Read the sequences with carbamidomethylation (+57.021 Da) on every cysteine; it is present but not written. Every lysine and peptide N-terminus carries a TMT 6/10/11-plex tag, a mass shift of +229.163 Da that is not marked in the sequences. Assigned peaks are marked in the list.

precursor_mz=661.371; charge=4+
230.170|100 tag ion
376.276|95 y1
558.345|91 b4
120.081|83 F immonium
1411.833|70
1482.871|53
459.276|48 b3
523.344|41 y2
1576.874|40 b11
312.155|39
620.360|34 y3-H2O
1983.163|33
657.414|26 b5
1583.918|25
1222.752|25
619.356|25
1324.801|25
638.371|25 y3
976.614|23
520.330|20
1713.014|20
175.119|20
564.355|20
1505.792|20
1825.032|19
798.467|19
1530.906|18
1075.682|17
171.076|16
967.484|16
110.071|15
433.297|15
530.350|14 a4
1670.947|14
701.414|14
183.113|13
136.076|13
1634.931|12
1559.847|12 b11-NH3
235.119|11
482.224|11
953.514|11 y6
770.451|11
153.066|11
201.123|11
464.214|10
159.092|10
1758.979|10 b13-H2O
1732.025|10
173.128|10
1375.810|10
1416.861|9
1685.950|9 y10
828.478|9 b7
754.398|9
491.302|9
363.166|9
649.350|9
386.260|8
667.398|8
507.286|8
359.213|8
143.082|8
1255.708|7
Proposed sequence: GTAVVNGEFKDLSLDDFK
P(correct): 0.99
PTMs: only the fixed ones
Molecular formula: C111[13C]12H195N24[15N]3O36
Share of listed intensity explained: 44%
Bonds covered: 10 of 17
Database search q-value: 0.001
Protein match: Thioredoxin-dependent peroxide reductase, mitochondrial (PRDX3, P30048)
Location: 74-91
Taxon: Homo sapiens
Observed mass: 2641.455 Da
Stretches of unproven order: G1-A3, N6-G7, F9-D11, S13-D15

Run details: Origin (species): Homo sapiens. Recorded for this sample: material: esophageal biopsy; multiplexed: Barrett's esophagus, paired adjacent normal and non-Barrett's control biopsies. Peptides were produced with trypsin as the protease. MS used: Q Exactive HF-X. These are deconvoluted peaks, so an ion of higher charge, the precursor included, can appear at its 1+ m/z.